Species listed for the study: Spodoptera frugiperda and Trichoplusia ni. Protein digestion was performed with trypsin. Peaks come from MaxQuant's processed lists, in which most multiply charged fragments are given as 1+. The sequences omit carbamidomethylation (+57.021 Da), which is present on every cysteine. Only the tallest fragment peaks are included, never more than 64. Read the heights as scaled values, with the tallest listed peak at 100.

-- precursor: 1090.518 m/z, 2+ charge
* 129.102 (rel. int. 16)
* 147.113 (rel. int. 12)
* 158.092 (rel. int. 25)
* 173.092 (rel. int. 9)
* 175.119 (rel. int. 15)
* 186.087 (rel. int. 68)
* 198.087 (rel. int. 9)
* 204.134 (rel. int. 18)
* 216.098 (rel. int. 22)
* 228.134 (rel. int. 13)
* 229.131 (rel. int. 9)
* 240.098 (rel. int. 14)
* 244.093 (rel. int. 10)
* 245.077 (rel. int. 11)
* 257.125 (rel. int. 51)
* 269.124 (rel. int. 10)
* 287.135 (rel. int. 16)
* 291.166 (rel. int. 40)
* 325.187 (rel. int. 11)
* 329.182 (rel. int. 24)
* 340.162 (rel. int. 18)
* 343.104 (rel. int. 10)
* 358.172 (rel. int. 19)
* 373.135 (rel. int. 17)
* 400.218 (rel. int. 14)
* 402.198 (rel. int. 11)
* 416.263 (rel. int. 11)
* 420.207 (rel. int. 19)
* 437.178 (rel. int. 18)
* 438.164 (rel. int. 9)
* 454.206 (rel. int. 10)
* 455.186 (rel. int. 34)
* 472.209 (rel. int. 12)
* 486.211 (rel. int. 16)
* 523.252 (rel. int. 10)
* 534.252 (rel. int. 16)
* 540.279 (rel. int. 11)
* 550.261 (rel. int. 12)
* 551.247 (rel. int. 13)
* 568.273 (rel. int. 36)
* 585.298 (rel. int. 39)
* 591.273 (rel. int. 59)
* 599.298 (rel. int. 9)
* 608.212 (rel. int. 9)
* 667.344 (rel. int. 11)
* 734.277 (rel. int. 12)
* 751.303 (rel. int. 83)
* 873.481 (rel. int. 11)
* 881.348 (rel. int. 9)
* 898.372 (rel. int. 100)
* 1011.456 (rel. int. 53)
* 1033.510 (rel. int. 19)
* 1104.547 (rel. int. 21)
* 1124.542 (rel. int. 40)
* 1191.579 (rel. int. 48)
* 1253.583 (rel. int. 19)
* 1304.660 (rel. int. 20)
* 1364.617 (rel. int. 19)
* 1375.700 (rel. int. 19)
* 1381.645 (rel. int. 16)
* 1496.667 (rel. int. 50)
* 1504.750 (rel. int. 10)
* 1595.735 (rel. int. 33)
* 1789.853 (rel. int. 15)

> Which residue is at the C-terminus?
K, lysine.

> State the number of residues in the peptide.
It contains 20 residues.

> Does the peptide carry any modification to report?
No, none.

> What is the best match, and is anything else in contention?
1. NAATNLVDQELLFCGNESGK - 0.99

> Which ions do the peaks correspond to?
y1-H2O 129.102, y1 147.113, a2 158.092, internal-AT 173.092, b2 186.087, internal-TN-H2O 198.087, y2 204.134, internal-TN 216.098, internal-NL 228.134, a3 229.131, b3-NH3 240.098, internal-DQ 244.093, b3 257.125, internal-ATN-H2O 269.124, internal-ATN 287.135, y3 291.166, internal-TNL 329.182, b4-H2O 340.162, b4 358.172, internal-DQE 373.135, internal-ATNL 400.218, y4-H2O 402.198, y4 420.207, b5-H2O 454.206, b5-NH3 455.186, y5 534.252, b6-NH3 568.273, b6 585.298, y6 591.273, b7-NH3 667.344, y7-NH3 734.277, y7 751.303, y8-NH3 881.348, y8 898.372, y9 1011.456, y10 1124.542, y11 1253.583, y12-NH3 1364.617, y12 1381.645, y13 1496.667, y14 1595.735

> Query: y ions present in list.
y1, y2, y3, y4, y5, y6, y7, y8, y9, y10, y11, y12, y13 and y14.

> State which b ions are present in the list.
b2, b3, b4 and b6.

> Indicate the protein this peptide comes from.
Probable ATP-dependent RNA helicase DDX52 (LOC118269056, A0A9R0D4D0, Spodoptera frugiperda), residues 356 to 375; the same sequence is also encoded elsewhere (other genes: 1).